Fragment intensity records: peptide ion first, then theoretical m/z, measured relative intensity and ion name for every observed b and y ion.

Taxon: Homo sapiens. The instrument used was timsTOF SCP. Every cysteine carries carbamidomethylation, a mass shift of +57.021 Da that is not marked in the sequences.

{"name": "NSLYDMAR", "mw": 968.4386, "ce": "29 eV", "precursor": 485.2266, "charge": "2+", "peaks": [
  {"mz": 246.156, "intensity": 40, "assignment": "y2+"},
  {"mz": 315.166, "intensity": 44, "assignment": "b3+"},
  {"mz": 377.197, "intensity": 71, "assignment": "y3+"},
  {"mz": 492.223, "intensity": 38, "assignment": "y4+"},
  {"mz": 655.287, "intensity": 99, "assignment": "y5+"},
  {"mz": 768.371, "intensity": 100, "assignment": "y6+"},
  {"mz": 855.403, "intensity": 15, "assignment": "y7+"}
]}

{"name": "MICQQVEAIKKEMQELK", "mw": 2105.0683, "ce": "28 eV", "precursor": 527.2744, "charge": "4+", "peaks": [
  {"mz": 260.197, "intensity": 55, "assignment": "y2+"},
  {"mz": 405.162, "intensity": 49, "assignment": "b3+"},
  {"mz": 453.242, "intensity": 40, "assignment": "y7++"},
  {"mz": 517.289, "intensity": 79, "assignment": "y8++"},
  {"mz": 517.298, "intensity": 54, "assignment": "y4+"},
  {"mz": 533.221, "intensity": 53, "assignment": "b4+"},
  {"mz": 573.831, "intensity": 78, "assignment": "y9++"},
  {"mz": 648.339, "intensity": 98, "assignment": "y5+"},
  {"mz": 661.280, "intensity": 29, "assignment": "b5+"},
  {"mz": 673.871, "intensity": 61, "assignment": "y11++"},
  {"mz": 723.405, "intensity": 100, "assignment": "y12++"},
  {"mz": 760.348, "intensity": 45, "assignment": "b6+"},
  {"mz": 777.381, "intensity": 42, "assignment": "y6+"},
  {"mz": 905.476, "intensity": 22, "assignment": "y7+"},
  {"mz": 931.479, "intensity": 42, "assignment": "y15++"},
  {"mz": 1033.571, "intensity": 67, "assignment": "y8+"}
]}

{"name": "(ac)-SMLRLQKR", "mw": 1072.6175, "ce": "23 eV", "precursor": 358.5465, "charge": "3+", "peaks": [
  {"mz": 303.214, "intensity": 8, "assignment": "y2+"},
  {"mz": 350.732, "intensity": 46, "assignment": "y5++"},
  {"mz": 407.275, "intensity": 100, "assignment": "y6++"},
  {"mz": 431.272, "intensity": 16, "assignment": "y3+"},
  {"mz": 472.795, "intensity": 62, "assignment": "y7++"},
  {"mz": 530.276, "intensity": 19, "assignment": "b4+"},
  {"mz": 544.357, "intensity": 23, "assignment": "y4+"}
]}

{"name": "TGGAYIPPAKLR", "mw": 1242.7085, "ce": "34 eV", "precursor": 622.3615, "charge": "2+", "peaks": [
  {"mz": 216.098, "intensity": 15, "assignment": "b3+"},
  {"mz": 287.135, "intensity": 71, "assignment": "b4+"},
  {"mz": 288.203, "intensity": 20, "assignment": "y2+"},
  {"mz": 416.298, "intensity": 13, "assignment": "y3+"},
  {"mz": 450.198, "intensity": 42, "assignment": "b5+"},
  {"mz": 487.335, "intensity": 14, "assignment": "y4+"},
  {"mz": 563.282, "intensity": 6, "assignment": "b6+"},
  {"mz": 584.388, "intensity": 15, "assignment": "y5+"},
  {"mz": 681.441, "intensity": 100, "assignment": "y6+"},
  {"mz": 794.525, "intensity": 25, "assignment": "y7+"},
  {"mz": 957.588, "intensity": 12, "assignment": "y8+"},
  {"mz": 1028.625, "intensity": 14, "assignment": "y9+"}
]}

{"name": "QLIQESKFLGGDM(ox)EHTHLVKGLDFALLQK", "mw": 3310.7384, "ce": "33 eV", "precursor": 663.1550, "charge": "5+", "peaks": [
  {"mz": 242.150, "intensity": 46, "assignment": "b2+"},
  {"mz": 275.171, "intensity": 51, "assignment": "y2+"},
  {"mz": 355.234, "intensity": 70, "assignment": "b3+"},
  {"mz": 388.255, "intensity": 70, "assignment": "y3+"},
  {"mz": 483.293, "intensity": 20, "assignment": "b4+"},
  {"mz": 501.340, "intensity": 100, "assignment": "y4+"},
  {"mz": 566.840, "intensity": 32, "assignment": "y10++"},
  {"mz": 572.377, "intensity": 49, "assignment": "y5+"},
  {"mz": 612.335, "intensity": 10, "assignment": "b5+"},
  {"mz": 699.367, "intensity": 78, "assignment": "b6+"},
  {"mz": 719.445, "intensity": 57, "assignment": "y6+"},
  {"mz": 834.472, "intensity": 24, "assignment": "y7+"},
  {"mz": 1004.578, "intensity": 34, "assignment": "y9+"},
  {"mz": 1113.073, "intensity": 61, "assignment": "y20++"},
  {"mz": 1231.741, "intensity": 18, "assignment": "y11+"}
]}

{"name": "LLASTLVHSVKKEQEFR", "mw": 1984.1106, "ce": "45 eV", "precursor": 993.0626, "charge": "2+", "peaks": [
  {"mz": 385.245, "intensity": 86, "assignment": "b4+"},
  {"mz": 486.292, "intensity": 96, "assignment": "b5+"},
  {"mz": 599.376, "intensity": 39, "assignment": "b6+"},
  {"mz": 708.331, "intensity": 100, "assignment": "y5+"},
  {"mz": 835.504, "intensity": 68, "assignment": "b8+"},
  {"mz": 836.426, "intensity": 64, "assignment": "y6+"},
  {"mz": 964.521, "intensity": 16, "assignment": "y7+"},
  {"mz": 1063.589, "intensity": 52, "assignment": "y8+"},
  {"mz": 1287.680, "intensity": 16, "assignment": "y10+"}
]}

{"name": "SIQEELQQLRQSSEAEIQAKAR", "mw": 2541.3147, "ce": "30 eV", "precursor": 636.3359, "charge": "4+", "peaks": [
  {"mz": 201.123, "intensity": 83, "assignment": "b2+"},
  {"mz": 246.156, "intensity": 52, "assignment": "y2+"},
  {"mz": 287.177, "intensity": 72, "assignment": "y5++"},
  {"mz": 329.182, "intensity": 47, "assignment": "b3+"},
  {"mz": 343.719, "intensity": 95, "assignment": "y6++"},
  {"mz": 374.251, "intensity": 100, "assignment": "y3+"},
  {"mz": 408.240, "intensity": 86, "assignment": "y7++"},
  {"mz": 443.759, "intensity": 61, "assignment": "y8++"},
  {"mz": 445.288, "intensity": 65, "assignment": "y4+"},
  {"mz": 458.225, "intensity": 7, "assignment": "b4+"},
  {"mz": 508.280, "intensity": 65, "assignment": "y9++"},
  {"mz": 573.347, "intensity": 34, "assignment": "y5+"},
  {"mz": 587.267, "intensity": 39, "assignment": "b5+"},
  {"mz": 686.431, "intensity": 36, "assignment": "y6+"},
  {"mz": 700.351, "intensity": 37, "assignment": "b6+"},
  {"mz": 737.392, "intensity": 26, "assignment": "y13++"},
  {"mz": 764.392, "intensity": 45, "assignment": "b13++"},
  {"mz": 815.473, "intensity": 57, "assignment": "y7+"},
  {"mz": 857.963, "intensity": 52, "assignment": "y15++"},
  {"mz": 886.510, "intensity": 33, "assignment": "y8+"},
  {"mz": 921.993, "intensity": 75, "assignment": "y16++"},
  {"mz": 978.535, "intensity": 36, "assignment": "y17++"},
  {"mz": 1015.553, "intensity": 8, "assignment": "y9+"}
]}